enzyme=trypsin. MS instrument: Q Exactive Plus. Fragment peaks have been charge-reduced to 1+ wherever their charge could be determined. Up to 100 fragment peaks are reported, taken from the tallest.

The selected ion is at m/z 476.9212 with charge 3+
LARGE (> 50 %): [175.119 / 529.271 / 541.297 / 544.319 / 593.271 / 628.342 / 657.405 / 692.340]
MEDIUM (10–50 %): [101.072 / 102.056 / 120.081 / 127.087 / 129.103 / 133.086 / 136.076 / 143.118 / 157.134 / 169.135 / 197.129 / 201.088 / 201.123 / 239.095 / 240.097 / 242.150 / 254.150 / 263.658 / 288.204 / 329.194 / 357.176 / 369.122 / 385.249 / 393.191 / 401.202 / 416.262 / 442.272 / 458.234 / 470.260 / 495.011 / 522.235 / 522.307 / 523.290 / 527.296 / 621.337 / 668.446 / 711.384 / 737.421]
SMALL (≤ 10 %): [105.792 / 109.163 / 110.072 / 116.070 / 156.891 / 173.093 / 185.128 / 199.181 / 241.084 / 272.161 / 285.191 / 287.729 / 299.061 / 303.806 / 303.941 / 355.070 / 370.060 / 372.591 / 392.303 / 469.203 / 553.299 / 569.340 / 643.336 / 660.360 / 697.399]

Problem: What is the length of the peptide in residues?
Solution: 13 residues long.

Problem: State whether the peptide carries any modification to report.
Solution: Yes, the peptide carries oxidation on M12.

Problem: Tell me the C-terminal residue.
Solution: Arginine (R)

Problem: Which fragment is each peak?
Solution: 175.119 [y1 +R]; 393.191 [y3 +AM(+15.99)]; 522.235 [y4 +E]; 593.271 [y5 +A]; 692.340 [y6 +V]; 242.150 [b2 +QL]; 357.176 [b3 +D]; 470.260 [b4 +I]; 541.297 [b5 +A]; 737.421 [b7 +PV]; 329.194 [y3-CH4SO]; 458.234 [y4-CH4SO]; 529.271 [y5-CH4SO]; 628.342 [y6-CH4SO]; 523.290 [b5-H2O]; 101.072 [a1]; 102.056 [immonium E]

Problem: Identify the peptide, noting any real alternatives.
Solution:
1) QLDIAPVVAEAM(+15.99)R 99%

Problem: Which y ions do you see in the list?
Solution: y1, y3, y4, y5 and y6.

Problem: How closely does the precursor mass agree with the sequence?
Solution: Computed m/z 476.9220, giving -1.7 ppm error.